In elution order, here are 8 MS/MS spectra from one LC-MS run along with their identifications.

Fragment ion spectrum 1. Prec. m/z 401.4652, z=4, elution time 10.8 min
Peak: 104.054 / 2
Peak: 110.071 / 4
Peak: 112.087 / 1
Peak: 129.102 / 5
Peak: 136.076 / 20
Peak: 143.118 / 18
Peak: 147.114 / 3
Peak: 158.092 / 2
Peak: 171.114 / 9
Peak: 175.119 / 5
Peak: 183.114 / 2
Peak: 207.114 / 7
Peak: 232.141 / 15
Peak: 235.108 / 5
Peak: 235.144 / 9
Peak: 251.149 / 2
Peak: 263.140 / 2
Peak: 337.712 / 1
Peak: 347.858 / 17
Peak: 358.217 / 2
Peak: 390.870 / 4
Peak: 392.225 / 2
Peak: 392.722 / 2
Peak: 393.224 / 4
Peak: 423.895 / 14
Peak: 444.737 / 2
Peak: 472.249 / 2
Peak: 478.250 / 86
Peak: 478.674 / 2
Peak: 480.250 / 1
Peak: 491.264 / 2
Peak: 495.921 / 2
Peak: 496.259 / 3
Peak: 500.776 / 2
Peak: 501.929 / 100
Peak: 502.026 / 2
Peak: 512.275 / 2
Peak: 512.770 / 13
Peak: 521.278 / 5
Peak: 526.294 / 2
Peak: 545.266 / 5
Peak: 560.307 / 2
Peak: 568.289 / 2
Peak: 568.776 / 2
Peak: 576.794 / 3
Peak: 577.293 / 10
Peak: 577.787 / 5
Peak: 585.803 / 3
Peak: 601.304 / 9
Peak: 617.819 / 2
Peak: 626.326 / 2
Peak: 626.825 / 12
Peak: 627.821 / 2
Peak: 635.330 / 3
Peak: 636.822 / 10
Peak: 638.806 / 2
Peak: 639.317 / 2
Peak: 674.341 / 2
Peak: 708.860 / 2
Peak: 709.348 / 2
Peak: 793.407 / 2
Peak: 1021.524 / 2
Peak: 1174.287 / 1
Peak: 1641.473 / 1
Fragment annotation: imm(R-NH3) at 112.087; imm(Y) at 136.076; a2 at 143.118; y1-NH3 at 158.092; b2 at 171.114; y1 at 175.119; int(AY-CO) at 207.114; y2 at 232.141; int(AY) at 235.108; int(YV-CO) at 235.144; int(YV) at 263.140; y9^3 at 347.858; y10^3 at 390.870; y11^3 at 423.895; y12^3 at 478.250; y13^3 at 501.929; y9-H2O^2 at 512.275; y9-NH3^2 at 512.770; y9^2 at 521.278; y5 at 545.266; y10-H2O^2 at 576.794; y10-NH3^2 at 577.293; y10^2 at 585.803; y11-H2O^2 at 626.326; y11-NH3^2 at 626.825; y11^2 at 635.330
Assignment: VAYVEPSRRPTDGR
Confidence in the match: 98%
Molecular formula: C68H111N23O22 | Precursor error: +2.7 ppm | Explained intensity: 79%

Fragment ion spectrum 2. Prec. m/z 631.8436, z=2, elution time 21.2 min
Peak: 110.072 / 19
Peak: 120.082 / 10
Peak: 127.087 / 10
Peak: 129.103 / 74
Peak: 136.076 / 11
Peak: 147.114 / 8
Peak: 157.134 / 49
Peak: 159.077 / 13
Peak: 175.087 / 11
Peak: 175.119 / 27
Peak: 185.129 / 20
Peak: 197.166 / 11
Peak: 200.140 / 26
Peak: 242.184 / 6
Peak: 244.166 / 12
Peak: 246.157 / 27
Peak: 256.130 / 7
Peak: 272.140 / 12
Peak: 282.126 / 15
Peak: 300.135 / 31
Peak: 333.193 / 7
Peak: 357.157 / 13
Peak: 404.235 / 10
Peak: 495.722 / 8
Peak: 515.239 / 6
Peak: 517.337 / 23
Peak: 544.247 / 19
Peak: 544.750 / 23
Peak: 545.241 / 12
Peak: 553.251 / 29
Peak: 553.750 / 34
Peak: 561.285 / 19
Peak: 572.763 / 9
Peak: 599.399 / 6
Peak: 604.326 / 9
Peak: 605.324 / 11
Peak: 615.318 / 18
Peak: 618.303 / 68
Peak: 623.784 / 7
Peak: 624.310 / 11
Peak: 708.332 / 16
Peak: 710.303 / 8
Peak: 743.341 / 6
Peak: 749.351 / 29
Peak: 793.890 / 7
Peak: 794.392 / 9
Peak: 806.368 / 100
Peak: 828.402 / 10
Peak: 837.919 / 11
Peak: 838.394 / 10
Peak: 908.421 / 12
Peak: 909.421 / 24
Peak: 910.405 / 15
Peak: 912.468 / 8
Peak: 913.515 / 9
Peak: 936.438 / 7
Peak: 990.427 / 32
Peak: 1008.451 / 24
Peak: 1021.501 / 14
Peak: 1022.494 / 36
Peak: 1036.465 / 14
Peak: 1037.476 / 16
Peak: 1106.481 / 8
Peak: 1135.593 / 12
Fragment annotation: imm(F) at 120.082; y1 at 175.119; b2 at 242.184; y2 at 246.157; y5-H2O at 561.285; y6 at 708.332; y8 at 908.421; y9 at 1021.501
Assignment: KIIAEEFADAR
Confidence in the match: 90%
Molecular formula: C56H91N15O18 | Precursor error: +4.7 ppm | Explained intensity: 11%

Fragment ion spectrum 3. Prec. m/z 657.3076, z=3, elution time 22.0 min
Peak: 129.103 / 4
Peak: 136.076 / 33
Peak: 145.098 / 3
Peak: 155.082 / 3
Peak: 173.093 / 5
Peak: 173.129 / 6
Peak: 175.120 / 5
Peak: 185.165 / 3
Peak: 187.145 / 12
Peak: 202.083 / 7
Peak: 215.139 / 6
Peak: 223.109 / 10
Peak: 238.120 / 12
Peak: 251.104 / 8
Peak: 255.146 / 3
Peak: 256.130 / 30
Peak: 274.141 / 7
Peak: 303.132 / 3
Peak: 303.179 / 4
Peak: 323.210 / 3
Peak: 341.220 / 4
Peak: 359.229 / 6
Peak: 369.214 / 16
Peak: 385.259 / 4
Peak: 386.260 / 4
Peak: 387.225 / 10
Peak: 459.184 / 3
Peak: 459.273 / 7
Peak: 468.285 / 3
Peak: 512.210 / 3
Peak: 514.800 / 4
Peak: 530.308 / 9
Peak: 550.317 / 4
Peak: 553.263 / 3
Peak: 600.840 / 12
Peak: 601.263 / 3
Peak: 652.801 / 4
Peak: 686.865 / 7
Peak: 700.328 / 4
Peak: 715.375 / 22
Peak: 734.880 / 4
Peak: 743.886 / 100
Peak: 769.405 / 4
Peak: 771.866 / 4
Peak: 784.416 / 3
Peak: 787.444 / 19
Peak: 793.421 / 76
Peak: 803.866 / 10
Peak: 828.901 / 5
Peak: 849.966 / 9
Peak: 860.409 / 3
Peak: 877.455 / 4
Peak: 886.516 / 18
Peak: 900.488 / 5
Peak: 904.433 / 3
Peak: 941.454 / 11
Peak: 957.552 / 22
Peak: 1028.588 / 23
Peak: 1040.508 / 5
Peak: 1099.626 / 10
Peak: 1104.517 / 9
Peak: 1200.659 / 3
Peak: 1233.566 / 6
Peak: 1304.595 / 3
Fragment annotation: imm(Y) at 136.076; y1 at 175.120; a2 at 223.109; b2 at 251.104; y11^2 at 652.801; y6 at 769.405; y14-CH4SO^2 at 771.866; y14^2 at 803.866; y15^2 at 860.409; y8-CH4SO at 877.455; y8 at 941.454; y9 at 1104.517; y10 at 1233.566; y11 at 1304.595
Assignment: YSISNTAEYGDYM(ox)VGKR
Confidence in the match: 99%
Molecular formula: C85H128N22O30S | Precursor error: +6.2 ppm | Explained intensity: 17%
Likely also present: ATTIVGGGDTAAAVEKAGVAGR (3+), giving b2 at 173.093; b3 at 274.141; y3 at 303.179; b4 at 387.225; y5 at 459.273; y6 at 530.308; y8 at 787.444; y9 at 886.516; y10 at 957.552; y11 at 1028.588; y12 at 1099.626

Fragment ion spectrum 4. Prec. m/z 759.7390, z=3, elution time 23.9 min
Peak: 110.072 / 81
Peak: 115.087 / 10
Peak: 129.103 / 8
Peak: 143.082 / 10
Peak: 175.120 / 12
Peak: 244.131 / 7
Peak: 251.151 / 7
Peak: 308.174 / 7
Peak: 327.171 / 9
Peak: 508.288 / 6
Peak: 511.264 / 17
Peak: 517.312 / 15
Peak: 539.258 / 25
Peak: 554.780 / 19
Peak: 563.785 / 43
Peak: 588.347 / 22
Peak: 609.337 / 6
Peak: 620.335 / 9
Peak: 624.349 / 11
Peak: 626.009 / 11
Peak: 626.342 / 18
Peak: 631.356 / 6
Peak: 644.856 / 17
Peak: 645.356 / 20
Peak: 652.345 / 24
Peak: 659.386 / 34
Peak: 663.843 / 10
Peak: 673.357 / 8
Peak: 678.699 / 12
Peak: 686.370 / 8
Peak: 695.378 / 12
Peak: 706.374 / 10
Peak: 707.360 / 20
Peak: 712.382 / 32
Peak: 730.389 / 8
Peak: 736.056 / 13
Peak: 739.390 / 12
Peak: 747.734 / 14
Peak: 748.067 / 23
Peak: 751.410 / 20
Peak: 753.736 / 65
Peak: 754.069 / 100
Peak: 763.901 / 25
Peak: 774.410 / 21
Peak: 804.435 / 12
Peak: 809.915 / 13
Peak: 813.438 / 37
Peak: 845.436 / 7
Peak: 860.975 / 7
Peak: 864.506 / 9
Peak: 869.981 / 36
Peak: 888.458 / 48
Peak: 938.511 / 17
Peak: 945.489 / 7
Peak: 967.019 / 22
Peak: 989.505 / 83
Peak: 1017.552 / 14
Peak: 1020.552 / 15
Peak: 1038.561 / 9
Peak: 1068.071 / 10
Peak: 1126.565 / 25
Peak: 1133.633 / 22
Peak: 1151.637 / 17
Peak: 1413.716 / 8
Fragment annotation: imm(H) at 110.072; a2 at 115.087; b2 at 143.082; y1 at 175.120; b3 at 244.131; int(HL) at 251.151; int(GHL) at 308.174; b4-H2O at 327.171; a6 at 511.264; y5 at 517.312; b6 at 539.258; y11-H2O^2 at 554.780; y11^2 at 563.785; y6 at 588.347; y12^2 at 620.335; a7 at 624.349; b13^2 at 644.856; b13^2 13C at 645.356; b7 at 652.345; y7 at 659.386; y13^2 at 663.843; y20^3 at 678.699; b14-H2O^2 at 686.370; b14^2 at 695.378; y14^2 at 707.360; y21^3 at 712.382; y22^3 at 736.056; b8 at 751.410; precursor-H2O^3 at 753.736; precursor-NH3^3 at 754.069; y15^2 at 763.901; y8 at 774.410; y16-H2O^2 at 804.435; b16^2 at 809.915; y16^2 at 813.438; b17^2 at 845.436; y17-H2O^2 at 860.975; b9 at 864.506; y17^2 at 869.981; y9 at 888.458; y18^2 at 938.511; y19^2 at 967.019; y10 at 989.505; y20^2 at 1017.552; b11-H2O at 1020.552; b11 at 1038.561; y21^2 at 1068.071; y11 at 1126.565; b12-H2O at 1133.633; b12 at 1151.637; y14 at 1413.716
Assignment: AATTGHLVLSSLHTNDAAGALTR
Confidence in the match: 99%
Molecular formula: C96H161N31O33 | Precursor error: +3.5 ppm | Explained intensity: 89%

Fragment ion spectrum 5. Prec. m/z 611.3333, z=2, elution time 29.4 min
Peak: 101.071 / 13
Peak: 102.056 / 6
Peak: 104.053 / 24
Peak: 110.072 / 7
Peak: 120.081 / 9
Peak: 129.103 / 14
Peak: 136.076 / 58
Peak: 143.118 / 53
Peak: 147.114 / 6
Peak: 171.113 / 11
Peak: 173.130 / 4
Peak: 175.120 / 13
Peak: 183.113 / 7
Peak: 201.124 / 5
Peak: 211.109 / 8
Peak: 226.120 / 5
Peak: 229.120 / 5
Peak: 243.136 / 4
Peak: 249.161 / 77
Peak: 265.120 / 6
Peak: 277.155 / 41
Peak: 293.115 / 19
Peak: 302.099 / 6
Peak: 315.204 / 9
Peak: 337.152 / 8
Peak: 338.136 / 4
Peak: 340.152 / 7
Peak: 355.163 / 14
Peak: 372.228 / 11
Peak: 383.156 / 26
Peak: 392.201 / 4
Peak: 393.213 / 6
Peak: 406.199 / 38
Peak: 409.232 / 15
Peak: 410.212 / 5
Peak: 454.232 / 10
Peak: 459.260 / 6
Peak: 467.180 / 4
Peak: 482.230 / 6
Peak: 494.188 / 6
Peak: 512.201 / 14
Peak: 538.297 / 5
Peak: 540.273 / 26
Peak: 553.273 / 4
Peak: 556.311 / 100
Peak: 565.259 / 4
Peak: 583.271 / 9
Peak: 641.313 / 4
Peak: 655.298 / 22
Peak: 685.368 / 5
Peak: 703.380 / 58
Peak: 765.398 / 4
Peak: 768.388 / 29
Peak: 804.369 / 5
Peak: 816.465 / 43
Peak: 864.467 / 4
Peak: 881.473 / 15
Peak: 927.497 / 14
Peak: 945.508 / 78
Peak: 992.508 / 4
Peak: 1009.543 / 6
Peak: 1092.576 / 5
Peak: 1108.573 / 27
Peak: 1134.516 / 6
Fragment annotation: imm(E) at 102.056; imm(F) at 120.081; y1-H2O at 129.103; imm(Y) at 136.076; y1 at 147.114; y2-NH3 at 201.124; int(GPA) at 226.120; int(EL) at 243.136; a2 at 249.161; int(YE-CO) at 265.120; b2 at 277.155; int(YE) at 293.115; y3 at 315.204; y4 at 372.228; b3 at 406.199; y5 at 459.260; y6-H2O at 538.297; y6 at 556.311; y7-H2O at 685.368; y7 at 703.380; y8 at 816.465; y9-H2O at 927.497; y9 at 945.508; y10 at 1108.573
Assignment: IYELFPSGPAK
Confidence in the match: 99%
Molecular formula: C59H88N12O16 | Precursor error: +6.5 ppm | Explained intensity: 60%

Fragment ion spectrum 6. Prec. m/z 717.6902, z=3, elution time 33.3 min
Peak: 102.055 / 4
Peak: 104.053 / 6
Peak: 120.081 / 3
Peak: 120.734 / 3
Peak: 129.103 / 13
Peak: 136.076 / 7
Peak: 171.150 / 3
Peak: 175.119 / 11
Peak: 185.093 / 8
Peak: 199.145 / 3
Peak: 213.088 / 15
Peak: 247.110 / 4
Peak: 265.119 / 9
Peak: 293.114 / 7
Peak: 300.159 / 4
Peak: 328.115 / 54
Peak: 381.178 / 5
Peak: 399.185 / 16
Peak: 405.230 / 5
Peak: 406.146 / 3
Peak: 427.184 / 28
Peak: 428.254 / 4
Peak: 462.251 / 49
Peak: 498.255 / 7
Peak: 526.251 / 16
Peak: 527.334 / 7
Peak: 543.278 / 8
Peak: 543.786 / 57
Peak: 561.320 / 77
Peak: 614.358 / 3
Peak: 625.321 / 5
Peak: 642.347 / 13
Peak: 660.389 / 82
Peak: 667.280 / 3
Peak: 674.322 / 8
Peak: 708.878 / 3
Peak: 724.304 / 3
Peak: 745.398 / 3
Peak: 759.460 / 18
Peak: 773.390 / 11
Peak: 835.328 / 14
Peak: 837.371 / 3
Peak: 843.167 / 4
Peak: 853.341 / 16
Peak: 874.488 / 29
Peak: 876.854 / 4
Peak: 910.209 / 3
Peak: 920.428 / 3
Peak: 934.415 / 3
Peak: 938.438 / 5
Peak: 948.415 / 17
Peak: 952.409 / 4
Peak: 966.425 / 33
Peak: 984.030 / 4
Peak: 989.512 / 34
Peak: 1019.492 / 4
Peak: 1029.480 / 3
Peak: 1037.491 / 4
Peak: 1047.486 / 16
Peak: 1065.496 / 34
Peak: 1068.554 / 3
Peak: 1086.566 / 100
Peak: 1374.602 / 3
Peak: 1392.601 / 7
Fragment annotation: a1 at 102.055; imm(M) at 104.053; imm(Y) at 136.076; int(VV-CO) at 171.150; y1 at 175.119; int(PD-CO) at 185.093; int(VV) at 199.145; int(PD) at 213.088; a2 at 265.119; b2 at 293.114; int(GEL) at 300.159; int(PDD) at 328.115; y3 at 405.230; b3-H2O at 406.146; int(VPDD) at 427.184; int(KGEL) at 428.254; y4 at 462.251; int(PDDVV) at 526.251; y10^2 at 543.786; y5 at 561.320; int(PDDVVV) at 625.321; y6 at 660.389; b5 at 667.280; b6 at 724.304; y7 at 759.460; b7-H2O at 835.328; b7 at 853.341; y8 at 874.488; a8 at 938.438; b8-H2O at 948.415; b8 at 966.425; y9 at 989.512; b9-H2O at 1047.486; b9 at 1065.496; y10-H2O at 1068.554; y10 at 1086.566; b12-H2O at 1374.602; b12 at 1392.601
Assignment: EYMDKGELVPDDVVVGMVR
Confidence in the match: 99%
Molecular formula: C93H151N23O31S2 | Precursor error: +4.6 ppm | Explained intensity: 84%

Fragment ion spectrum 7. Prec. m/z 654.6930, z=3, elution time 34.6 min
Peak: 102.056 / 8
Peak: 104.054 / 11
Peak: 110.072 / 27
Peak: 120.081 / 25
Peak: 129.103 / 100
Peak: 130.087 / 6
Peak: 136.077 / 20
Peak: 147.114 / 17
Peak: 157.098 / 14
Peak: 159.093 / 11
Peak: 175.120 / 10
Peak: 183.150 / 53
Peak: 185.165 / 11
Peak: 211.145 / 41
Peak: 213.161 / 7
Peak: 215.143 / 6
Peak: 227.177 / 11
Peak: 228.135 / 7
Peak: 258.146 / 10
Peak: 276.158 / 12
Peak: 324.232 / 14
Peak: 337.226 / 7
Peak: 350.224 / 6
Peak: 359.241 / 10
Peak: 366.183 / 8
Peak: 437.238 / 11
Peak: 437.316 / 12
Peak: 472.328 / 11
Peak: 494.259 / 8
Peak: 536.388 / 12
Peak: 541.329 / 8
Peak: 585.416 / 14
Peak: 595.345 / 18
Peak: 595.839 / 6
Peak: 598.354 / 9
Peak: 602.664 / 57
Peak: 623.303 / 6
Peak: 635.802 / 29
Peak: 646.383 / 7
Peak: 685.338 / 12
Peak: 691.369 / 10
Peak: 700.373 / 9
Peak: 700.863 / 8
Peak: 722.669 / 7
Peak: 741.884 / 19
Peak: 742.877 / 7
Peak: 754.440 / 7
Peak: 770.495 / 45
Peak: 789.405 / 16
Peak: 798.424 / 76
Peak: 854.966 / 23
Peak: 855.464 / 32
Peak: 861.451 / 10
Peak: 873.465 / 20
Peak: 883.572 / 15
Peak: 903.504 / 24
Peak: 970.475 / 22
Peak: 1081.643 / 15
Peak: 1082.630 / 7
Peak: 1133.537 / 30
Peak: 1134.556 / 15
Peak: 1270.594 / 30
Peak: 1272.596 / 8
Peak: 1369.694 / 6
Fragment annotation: imm(E) at 102.056; imm(H) at 110.072; a2 at 129.103; y1-NH3 at 130.087; imm(Y) at 136.077; y1 at 147.114; b2 at 157.098; int(PL-CO) at 183.150; int(LV-CO) at 185.165; int(PL) at 211.145; int(LV) at 213.161; int(LI) at 227.177; y2-H2O at 258.146; y2 at 276.158; int(PLI) at 324.232; int(PLIL) at 437.316; b11-H2O^2 at 595.839; y15^3 at 602.664; y10^2 at 635.802; y11^2 at 685.338; y12^2 at 741.884; y13-H2O^2 at 789.405; y13^2 at 798.424; y14^2 at 854.966; y7 at 855.464; y15^2 at 903.504; y8 at 970.475; y9 at 1133.537; y10 at 1270.594; y11 at 1369.694
Assignment: GVPLILVHYDTYTTIEK
Confidence in the match: 99%
Molecular formula: C92H144N20O27 | Precursor error: +3.2 ppm | Explained intensity: 66%

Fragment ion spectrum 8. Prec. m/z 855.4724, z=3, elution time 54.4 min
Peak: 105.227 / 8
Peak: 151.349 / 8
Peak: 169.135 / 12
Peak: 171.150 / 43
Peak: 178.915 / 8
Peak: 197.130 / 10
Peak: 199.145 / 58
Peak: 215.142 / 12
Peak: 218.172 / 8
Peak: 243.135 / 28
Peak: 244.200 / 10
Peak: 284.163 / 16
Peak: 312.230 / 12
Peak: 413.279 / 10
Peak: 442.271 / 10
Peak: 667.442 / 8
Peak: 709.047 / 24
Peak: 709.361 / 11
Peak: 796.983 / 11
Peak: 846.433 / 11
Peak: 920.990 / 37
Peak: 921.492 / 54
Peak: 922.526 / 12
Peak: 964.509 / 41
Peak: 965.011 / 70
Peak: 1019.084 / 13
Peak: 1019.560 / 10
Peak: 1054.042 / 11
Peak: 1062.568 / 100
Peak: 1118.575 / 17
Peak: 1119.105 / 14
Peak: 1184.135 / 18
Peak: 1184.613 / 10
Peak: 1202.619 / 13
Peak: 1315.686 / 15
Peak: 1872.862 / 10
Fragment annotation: int(PV-CO) at 169.135; a2 at 171.150; int(PV) at 197.130; b2 at 199.145; int(LE-CO) at 215.142; int(LE) at 243.135; int(PVS) at 284.163; b3 at 312.230; y16^2 at 920.990; y16^2 13C at 921.492; y17^2 at 964.509; y17^2 13C at 965.011; y19^2 at 1062.568; y20-NH3^2 at 1118.575; y10 at 1202.619; y11 at 1315.686
Assignment: VVLEPVSPLDSLLEELEAEARQK
Confidence in the match: 90%
Molecular formula: C113H190N28O39 | Precursor error: +8.1 ppm | Explained intensity: 71%

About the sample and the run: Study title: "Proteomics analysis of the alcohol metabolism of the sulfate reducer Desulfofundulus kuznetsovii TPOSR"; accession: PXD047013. Source organism: Desulfofundulus sp. TPOSR. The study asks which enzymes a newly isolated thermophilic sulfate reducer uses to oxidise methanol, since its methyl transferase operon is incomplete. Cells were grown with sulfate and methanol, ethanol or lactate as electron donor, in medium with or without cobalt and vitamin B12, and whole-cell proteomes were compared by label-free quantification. Experimental condition: strain: TPOSR (DSM 110707); genome: GCF_011393055.1; material: cells; treatment: lactate (20 mM) as electron donor; time: mid-exponential phase. Peptides were produced with trypsin as the protease. The spectra come from Orbitrap Exploris 480, and fragmentation was by HCD.